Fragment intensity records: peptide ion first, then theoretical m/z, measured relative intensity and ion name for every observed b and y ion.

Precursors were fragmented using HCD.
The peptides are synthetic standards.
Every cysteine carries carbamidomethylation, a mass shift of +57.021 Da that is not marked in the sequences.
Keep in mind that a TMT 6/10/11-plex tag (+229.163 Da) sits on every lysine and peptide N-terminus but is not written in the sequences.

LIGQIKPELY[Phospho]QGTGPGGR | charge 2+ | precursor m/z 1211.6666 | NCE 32
175.119 <17> = y1+
232.140 <8> = y2+
343.254 <49> = b1+
386.215 <25> = y4+
443.236 <32> = y5+
456.338 <44> = b2+
513.360 <14> = b3+
544.284 <8> = y6+
601.305 <16> = y7+
641.418 <37> = b4+
729.364 <37> = y8+
754.502 <33> = b5+
834.919 <7> = y13++
972.393 <9> = y9+
984.001 <23> = y16++
1040.543 <16> = y17++
1085.478 <12> = y10+
1111.760 <100> = b6+
1124.611 <9> = b17++
1311.573 <84> = y12+
1337.856 <13> = b8+
1668.831 <18> = y13+
1781.915 <7> = y14+

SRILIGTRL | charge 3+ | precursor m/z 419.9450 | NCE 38
132.102 <9> = y1+
237.155 <49> = b2++
288.203 <4> = y2+
293.697 <6> = b3++
317.202 <6> = b1+
350.239 <10> = b4++
389.251 <3> = y3+
406.781 <6> = b5++
435.292 <18> = b6++
446.272 <100> = y4+
471.316 <3> = y8++
473.303 <4> = b2+
485.816 <17> = b7++
559.356 <63> = y5+
672.440 <31> = y6+
785.524 <9> = y7+
869.577 <2> = b6+

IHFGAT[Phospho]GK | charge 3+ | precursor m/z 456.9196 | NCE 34
240.660 <26> = b2++
314.194 <24> = b3++
342.705 <74> = b4++
343.254 <45> = b1+
376.276 <27> = y1+
378.224 <11> = b5++
433.297 <52> = y2+
480.313 <100> = b2+
627.382 <7> = b3+
684.403 <9> = b4+
755.440 <3> = b5+